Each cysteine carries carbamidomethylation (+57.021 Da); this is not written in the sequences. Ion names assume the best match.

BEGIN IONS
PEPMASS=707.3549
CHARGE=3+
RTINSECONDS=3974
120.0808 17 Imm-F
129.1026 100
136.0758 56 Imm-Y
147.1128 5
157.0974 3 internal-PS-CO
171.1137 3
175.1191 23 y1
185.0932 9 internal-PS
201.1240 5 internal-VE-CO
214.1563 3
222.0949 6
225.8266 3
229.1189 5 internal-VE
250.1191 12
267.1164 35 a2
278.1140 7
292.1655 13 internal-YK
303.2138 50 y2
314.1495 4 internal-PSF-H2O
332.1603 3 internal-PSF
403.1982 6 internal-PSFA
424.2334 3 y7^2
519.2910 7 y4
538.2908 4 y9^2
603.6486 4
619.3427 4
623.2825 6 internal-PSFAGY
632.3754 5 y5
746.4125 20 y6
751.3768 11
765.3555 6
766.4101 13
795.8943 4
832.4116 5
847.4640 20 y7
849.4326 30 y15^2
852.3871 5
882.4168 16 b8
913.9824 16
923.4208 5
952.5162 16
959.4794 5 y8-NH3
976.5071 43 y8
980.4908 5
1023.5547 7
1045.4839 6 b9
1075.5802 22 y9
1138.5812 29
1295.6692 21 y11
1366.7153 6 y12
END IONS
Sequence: MYKPSFAGYVETNLTDKR, 0.99
PTMs: none | Chemical formula: C95H146N24O29S | Calculated mass: 2119.0408 Da | Error: +1.0 ppm | Cleavages seen: 12 of 17 | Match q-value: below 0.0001 | Protein's organism: Solanum lycopersicum | Observed mass: 2119.043 Da

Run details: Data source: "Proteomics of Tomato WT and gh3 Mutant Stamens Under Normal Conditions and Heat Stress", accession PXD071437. The sample was taken from Solanum lycopersicum. Stamens ground, lysed in SDT buffer, FASP tryptic digestion, nano-UPLC coupled to Q Exactive Plus orbitrap mass spectrometer. The proteins were cleaved with trypsin.